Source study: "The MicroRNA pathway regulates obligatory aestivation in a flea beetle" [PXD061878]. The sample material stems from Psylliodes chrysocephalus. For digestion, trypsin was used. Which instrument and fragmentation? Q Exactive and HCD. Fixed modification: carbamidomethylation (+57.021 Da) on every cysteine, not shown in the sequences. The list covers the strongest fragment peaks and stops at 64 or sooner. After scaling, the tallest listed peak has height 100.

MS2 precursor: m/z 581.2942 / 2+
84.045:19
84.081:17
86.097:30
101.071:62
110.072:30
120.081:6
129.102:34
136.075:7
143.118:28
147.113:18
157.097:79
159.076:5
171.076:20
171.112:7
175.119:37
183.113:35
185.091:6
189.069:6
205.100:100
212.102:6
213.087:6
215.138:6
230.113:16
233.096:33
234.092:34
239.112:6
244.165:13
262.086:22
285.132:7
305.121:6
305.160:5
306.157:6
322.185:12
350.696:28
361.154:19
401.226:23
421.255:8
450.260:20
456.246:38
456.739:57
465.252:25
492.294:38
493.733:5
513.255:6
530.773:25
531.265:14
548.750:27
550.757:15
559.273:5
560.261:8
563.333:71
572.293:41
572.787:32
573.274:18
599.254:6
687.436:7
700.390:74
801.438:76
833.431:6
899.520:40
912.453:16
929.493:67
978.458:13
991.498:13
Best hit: TMQTHAAVFR, 0.99
Mods: none
Measured neutral mass: 1160.574 Da
Stretches of unproven order: none
Matched peaks:
84.045  imm. Q-NH3
101.071  imm. Q
110.072  imm. H
120.081  imm. F
143.118  int(AV-CO)
171.112  int(AV)
175.119  y1
205.100  a2
212.102  int(QT-H2O)
230.113  int(QT)
233.096  b2
239.112  int(TH)
305.160  y2-NH3
322.185  y2
350.696  y6²⁺
361.154  b3
401.226  y7²⁺
421.255  y3
456.246  y8-H2O²⁺
456.739  y8-NH3²⁺
465.252  y8²⁺
492.294  y4
530.773  y9²⁺
563.333  y5
572.293  precursor-H2O²⁺
572.787  precursor-NH3²⁺
599.254  b5
700.390  y6
801.438  y7
929.493  y8